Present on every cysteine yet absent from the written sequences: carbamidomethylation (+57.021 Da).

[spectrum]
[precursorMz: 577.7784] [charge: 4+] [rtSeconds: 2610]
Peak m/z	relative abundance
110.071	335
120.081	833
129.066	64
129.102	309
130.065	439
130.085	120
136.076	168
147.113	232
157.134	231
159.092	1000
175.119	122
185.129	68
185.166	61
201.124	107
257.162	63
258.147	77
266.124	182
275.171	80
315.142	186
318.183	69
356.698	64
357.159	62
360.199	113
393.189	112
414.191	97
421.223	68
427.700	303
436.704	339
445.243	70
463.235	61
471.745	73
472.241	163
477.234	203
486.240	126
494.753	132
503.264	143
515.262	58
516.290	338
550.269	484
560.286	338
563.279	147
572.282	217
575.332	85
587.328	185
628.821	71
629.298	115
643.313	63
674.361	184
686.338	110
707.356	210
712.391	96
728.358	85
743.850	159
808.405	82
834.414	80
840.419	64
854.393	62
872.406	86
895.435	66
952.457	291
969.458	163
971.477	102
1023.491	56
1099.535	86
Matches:
1) HQPHEVGSVQWAGSTFGPMQK - 0.99
Monoisotopic mass: 2307.0855 Da
Precursor mass error: -0.4 ppm
Explained intensity: 62%
Backbone bonds with an ion: 16 of 20
Species: Oryctolagus cuniculus
Precursor neutral mass: 2307.084 Da
Residues whose order the peaks leave open: H1-Q2, P3-E5, P18-M19
Ion assignments:
- y1, 147.11
- y2, 275.17
- y4, 503.26
- y5, 560.29
- y6, 707.36
- y7, 808.41
- y8, 895.44
- y9, 952.46
- y10, 1023.49
- y16^2, 840.42
- b2, 266.12
- b5^2, 315.14
- b6, 728.36
- b7^2, 393.19
- b8, 872.41
- b8^2, 436.70
- b9, 971.48
- b9^2, 486.24
- b10, 1099.54
- b10^2, 550.27
- b11^2, 643.31
- y1-H2O, 129.10
- y1-NH3, 130.09
- y2-H2O, 257.16
- y2-NH3, 258.15
- b8-H2O, 854.39
- b8-H2O^2, 427.70
- b9-H2O^2, 477.23
- int(AG), 129.07
- int(PMQ), 357.16
- imm H, 110.07
- imm F, 120.08
- imm W, 159.09

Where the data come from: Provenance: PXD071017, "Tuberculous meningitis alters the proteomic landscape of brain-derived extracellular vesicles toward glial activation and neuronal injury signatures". Derived from Oryctolagus cuniculus. Conditions of this sample: material: brain-derived extracellular vesicles. For digestion, trypsin was used. Data acquired on Orbitrap Exploris 240.